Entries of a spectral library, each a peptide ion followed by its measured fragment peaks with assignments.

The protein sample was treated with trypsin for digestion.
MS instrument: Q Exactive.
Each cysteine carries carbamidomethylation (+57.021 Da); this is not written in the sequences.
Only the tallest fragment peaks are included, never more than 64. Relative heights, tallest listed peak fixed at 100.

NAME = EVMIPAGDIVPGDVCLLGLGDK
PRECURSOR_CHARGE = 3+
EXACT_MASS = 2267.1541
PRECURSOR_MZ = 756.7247
155.081,8 internal PG
157.133,9
175.120,8
187.144,43
201.124,30 a2
215.140,7
229.119,39 b2
243.134,7
270.108,31 internal PGD
319.162,8 y3
341.146,94 internal PAGD
360.159,39 b3
408.228,9
426.236,12
454.229,57 internal PAGDI
489.267,12 y5
553.299,17 internal PAGDIV
559.320,10
602.352,13 y6
622.320,16 y12^2+
622.829,15
875.468,11 y8
926.469,14 b9
974.531,11 y9
1089.581,13
1146.594,14 y11
1243.643,100 y12
//
Confidence: 0.98

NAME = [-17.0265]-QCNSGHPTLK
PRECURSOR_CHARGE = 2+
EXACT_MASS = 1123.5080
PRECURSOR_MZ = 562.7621
80.948,11
84.045,11 a1
84.081,39 imm K-NH3
86.097,21 imm L/I
87.056,11 imm N
88.040,11
101.071,10 imm Q
110.072,56 imm H
129.066,30
129.103,98 y1-H2O
130.086,42 y1-NH3
147.113,69 y1
175.119,17
181.097,34
189.087,36
194.987,13
204.134,56
217.081,63
233.094,10
244.074,15 a2
245.096,17
260.196,15 y2
272.069,14 b2
336.699,10
412.925,37
458.297,100 y4
514.297,65
531.758,40
554.246,12 precursor-NH3^2+
639.222,29
652.378,35 y6
667.221,16 b6
677.359,36
853.457,16 y8
//
Confidence: 0.99

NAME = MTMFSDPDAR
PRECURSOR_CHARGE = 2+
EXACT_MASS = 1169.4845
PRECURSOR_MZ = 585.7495
84.081,8
86.097,77
87.056,4
88.039,4 imm D
92.276,8
101.071,6
102.055,5
104.053,87 imm M
120.081,31 imm F
129.102,20
136.075,6
147.113,7
155.081,5
157.097,15
160.079,60
173.091,6
175.119,8 y1
185.164,5
187.071,5 internal DA
187.088,4
199.180,20
201.087,16
201.123,6
205.100,60 a2
215.085,49 b2-H2O
229.118,8
233.095,68 b2
246.156,86 y2
251.120,24
276.165,6
346.125,19 b3-H2O
364.135,7 b3
441.214,4
458.235,100 y4
484.322,7
555.359,8
573.260,15 y5
577.253,5
590.255,6
654.428,5
660.294,51 y6
741.456,14
807.361,54 y7
938.396,34 y8
1040.460,14
1099.596,5
//
Confidence: 0.99